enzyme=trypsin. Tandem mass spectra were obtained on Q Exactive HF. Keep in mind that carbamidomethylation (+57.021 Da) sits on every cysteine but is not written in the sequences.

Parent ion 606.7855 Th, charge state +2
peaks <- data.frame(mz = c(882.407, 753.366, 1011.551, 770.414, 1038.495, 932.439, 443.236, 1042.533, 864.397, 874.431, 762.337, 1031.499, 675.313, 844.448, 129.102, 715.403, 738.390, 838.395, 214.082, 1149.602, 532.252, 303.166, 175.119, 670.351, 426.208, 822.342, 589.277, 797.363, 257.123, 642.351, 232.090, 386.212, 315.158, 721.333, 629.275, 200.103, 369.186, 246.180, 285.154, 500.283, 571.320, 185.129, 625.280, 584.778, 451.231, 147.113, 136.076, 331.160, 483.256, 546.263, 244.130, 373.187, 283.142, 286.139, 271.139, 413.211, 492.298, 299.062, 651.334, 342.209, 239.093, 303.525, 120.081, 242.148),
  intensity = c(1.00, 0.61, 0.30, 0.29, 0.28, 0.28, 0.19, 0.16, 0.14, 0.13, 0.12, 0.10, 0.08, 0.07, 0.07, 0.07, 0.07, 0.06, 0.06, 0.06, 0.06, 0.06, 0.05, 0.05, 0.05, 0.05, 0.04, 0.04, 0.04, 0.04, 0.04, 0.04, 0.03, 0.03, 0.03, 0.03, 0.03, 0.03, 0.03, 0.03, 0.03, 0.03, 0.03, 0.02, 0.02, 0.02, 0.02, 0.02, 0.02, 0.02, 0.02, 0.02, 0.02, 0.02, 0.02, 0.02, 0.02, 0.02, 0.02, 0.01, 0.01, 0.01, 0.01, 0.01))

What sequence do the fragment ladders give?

The 2+ precursor ion, m/z 606.7855, has neutral mass 1211.556 Da.

y series, read from the C-terminus, starting from water plus a proton (19.018):
y1 175.119: +156.101 = R
y3 386.212: +211.093 = a gap that could be N + P
y4 443.236: +57.024 = G
y6 753.366: +310.130 = a gap that could be F + Y
y7 882.407: +129.041 = E
y? 1038.495: +156.088 = a gap that could be R, or G + V
Delta mass, final y ion to intact peptide (MH+): 174.07 = possibly S + S

The b ions, taken from the N-terminus, build up from a proton (1.007):
b? 232.090: +231.083 = a gap that could be A + C(+57.02)
b? 331.160: +99.070 = V

Given the precursor mass, the b ion at 232.090 and the y ion at 1038.495 break bonds that are 57.01 apart: G

Together the steps give [174.07 Da]GVE[310.130 Da]G[211.093 Da]R, with each open stretch written as its mass.

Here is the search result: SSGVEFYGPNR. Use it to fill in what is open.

The gap of 174.07 is SS, calculated 174.064.
The gap of 310.130 is FY, calculated 310.132.
The gap of 211.093 is PN, calculated 211.096.
Total: 1211.557 Da calculated, 1211.556 Da from the precursor.

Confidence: near certain
Annotation: 120.081 -> imm. F, 136.076 -> imm. Y, 175.119 -> y(1), 214.082 -> b(3)-H2O, 232.090 -> b(3), 244.130 -> internal SGV, 286.139 -> internal GVE, 303.166 -> a(4), 331.160 -> b(4), 369.186 -> y(3)-NH3, 386.212 -> y(3), 426.208 -> y(4)-NH3, 443.236 -> y(4), 589.277 -> y(5)-NH3, 753.366 -> y(6), 864.397 -> y(7)-H2O, 882.407 -> y(7), 1038.495 -> y(9)
Probably mixed in: AGAAVENAEIIR (2+, m/z 607.33): 200.103 -> b(3), 271.139 -> b(4), 715.403 -> y(6), 844.448 -> y(7)